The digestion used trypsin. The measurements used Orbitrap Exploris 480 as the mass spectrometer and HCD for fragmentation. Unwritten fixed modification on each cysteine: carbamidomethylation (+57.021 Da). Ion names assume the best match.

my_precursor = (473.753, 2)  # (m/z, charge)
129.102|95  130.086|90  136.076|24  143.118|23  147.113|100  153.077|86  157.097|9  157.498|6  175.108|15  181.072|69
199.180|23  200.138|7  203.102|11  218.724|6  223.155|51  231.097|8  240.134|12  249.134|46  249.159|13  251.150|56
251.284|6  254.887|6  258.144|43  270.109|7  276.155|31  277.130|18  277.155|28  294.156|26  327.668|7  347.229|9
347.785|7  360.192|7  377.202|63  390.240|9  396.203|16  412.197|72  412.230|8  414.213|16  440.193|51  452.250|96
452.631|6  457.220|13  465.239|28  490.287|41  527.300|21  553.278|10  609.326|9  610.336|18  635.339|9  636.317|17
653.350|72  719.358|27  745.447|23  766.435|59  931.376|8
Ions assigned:
  147.113 y1
  276.155 y2
  377.202 y3
  490.287 y4
  653.350 y5
  766.435 y6
  181.072 b1
  294.156 b2
  457.220 b3
  129.102 y1-18
  130.086 y1-17
  258.144 y2-18
  635.339 y5-18
  153.077 a1
  465.239 prec-17^2
  203.102 internal-TE-28
  231.097 internal-TE
  249.159 internal-LY-28
  277.155 internal-LY
  390.240 internal-LYL
  136.076 imm. Y
Peptide matches: {"[Carbamyl]-HLYLTEK": "90%"}
Modified residues: carbamylation on the N-terminus | Formula: C43H67N11O13 | Monoisotopic mass: 945.4920 Da | Matched intensity: 56% | Backbone bonds with an ion: 6 of 6 | Order not shown by the fragments: none